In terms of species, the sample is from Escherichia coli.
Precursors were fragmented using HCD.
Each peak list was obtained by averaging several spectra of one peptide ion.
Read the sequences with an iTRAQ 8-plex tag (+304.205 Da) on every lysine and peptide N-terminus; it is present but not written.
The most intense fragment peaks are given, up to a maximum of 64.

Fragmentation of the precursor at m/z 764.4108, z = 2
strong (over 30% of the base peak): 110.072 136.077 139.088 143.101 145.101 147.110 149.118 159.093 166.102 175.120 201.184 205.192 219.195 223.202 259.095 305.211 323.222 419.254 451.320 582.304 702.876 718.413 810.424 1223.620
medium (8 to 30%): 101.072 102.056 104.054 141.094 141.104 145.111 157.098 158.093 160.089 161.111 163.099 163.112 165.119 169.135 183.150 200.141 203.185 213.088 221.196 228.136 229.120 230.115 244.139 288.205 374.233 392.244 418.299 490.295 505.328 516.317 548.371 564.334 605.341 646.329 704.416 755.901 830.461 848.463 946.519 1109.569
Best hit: NALDLDMYLR
Certainty: 0.99
Chemical formula: C60[13C]7H110N17[15N]O20S
Bonds covered: 6 of 9
Fragment ions:
- y1, 175.120
- y2, 288.205
- y4, 582.304
- y6, 810.424
- y9, 1109.569
- b1, 419.254
- b2, 490.295
- b4, 718.413
- b6, 946.519
- y1-NH3, 158.093
- precursor-NH3²⁺, 755.901
- M immonium, 104.054
- Y immonium, 136.077
- tag ion, 305.211